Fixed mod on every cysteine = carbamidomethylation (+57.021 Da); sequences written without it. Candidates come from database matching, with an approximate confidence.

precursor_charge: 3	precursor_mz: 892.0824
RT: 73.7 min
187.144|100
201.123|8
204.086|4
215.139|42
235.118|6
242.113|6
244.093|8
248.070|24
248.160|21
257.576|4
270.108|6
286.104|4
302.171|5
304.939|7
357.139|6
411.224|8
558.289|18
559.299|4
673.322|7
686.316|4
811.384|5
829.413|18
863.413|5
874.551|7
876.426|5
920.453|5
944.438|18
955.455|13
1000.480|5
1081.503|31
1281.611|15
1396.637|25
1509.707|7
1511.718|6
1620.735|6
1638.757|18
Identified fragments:
248.160 y(2)
411.224 y(3)
558.289 y(4)
673.322 y(5)
829.413 y(7)
944.438 y(8)
1081.503 y(9)
1281.611 y(11)
1396.637 y(12)
1509.707 y(13)
1638.757 y(14)
876.426 y(15)++
955.455 y(17)++
215.139 b(2)
302.171 b(3)
811.384 y(7)-H2O
1620.735 y(14)-H2O
187.144 a(2)
201.123 int(LS)
248.070 int(SC)
Matches: {"TLSCSSEASIEIDSLHDGVDFYTK": "99%"}
Chemical formula: C114H176N28O44S
Calculated mass: 2673.2116 Da
Cleavages seen: 15 of 23
Protein: Heat shock protein 70 (DPMN_108424, A0A9D4K8H8)
Residues: 271-294
Order not fixed by the main ion series: T1-L2, C4-E7, A8-S9, S14-L15, G18-V19, T23-K24

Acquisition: Sample source (organism): Dreissena polymorpha. The proteins underwent trypsin digestion. Instrument | Q Exactive HF.